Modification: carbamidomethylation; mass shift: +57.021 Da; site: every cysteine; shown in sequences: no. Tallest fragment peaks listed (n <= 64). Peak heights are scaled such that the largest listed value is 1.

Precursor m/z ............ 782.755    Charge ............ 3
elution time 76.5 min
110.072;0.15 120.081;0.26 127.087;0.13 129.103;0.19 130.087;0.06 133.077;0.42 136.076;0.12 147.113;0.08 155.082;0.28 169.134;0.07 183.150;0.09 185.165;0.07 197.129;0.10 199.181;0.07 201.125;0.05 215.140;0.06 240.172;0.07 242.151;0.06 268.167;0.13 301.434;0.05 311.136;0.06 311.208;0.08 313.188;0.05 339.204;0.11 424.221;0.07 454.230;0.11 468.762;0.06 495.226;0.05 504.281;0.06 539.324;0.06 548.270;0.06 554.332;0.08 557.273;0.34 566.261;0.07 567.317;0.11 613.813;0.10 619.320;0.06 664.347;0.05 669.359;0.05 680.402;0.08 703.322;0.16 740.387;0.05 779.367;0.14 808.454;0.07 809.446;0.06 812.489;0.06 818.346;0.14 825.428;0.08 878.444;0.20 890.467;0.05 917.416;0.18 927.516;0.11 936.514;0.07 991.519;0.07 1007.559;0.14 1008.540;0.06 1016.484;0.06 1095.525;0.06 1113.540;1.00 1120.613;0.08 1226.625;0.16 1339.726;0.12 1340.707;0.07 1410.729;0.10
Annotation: y1 +K (147.113), y4 +TCS (495.226), y5 +A (566.261), y6 +H (703.322), y7 +D (818.346), y8 +V (917.416), y9 +V (1016.484), y10 +P (1113.540), y10 2+ (557.273), y11 +L (1226.625), y11 2+ (613.813), y12 +L (1339.726), y13 +A (1410.729), y16 2+ +LQQ (890.467), b2 +GP (155.082), b3 +L (268.167), b4 +A (339.204), b5 +D (454.230), b6 +I (567.317), b7 +L (680.402), b8 +Q (808.454), b9 +Q (936.514), b10 +A (1007.559), y1-H2O (129.103), y1-NH3 (130.087), y10-H2O (1095.525), y10-H2O 2+ (548.270), y15-NH3 2+ (825.428), a2 (127.087), a3 (240.172), a4 (311.208), a6 (539.324), internal PV-CO (169.134), internal PV (197.129), internal LQ (242.151), internal QAL (313.188), internal PVVDHA (619.320), immonium H (110.072)
Top hit: GPLADILQQALLPVVDHATCSK, 98%
Chemical formula: C103H172N28O32S
Bonds covered: 18 of 21
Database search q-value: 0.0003
Observed mass: 2345.243 Da
Specificity: one end was not made by the enzyme
Residues whose order the peaks leave open: G1-P2, T19-S21

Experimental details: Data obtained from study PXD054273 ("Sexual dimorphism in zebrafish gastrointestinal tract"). The material is from Danio rerio. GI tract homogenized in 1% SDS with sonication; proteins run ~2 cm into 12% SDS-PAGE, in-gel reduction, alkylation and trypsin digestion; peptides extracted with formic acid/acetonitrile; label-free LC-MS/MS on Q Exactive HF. Digested with trypsin. Setup: Q Exactive HF, HCD.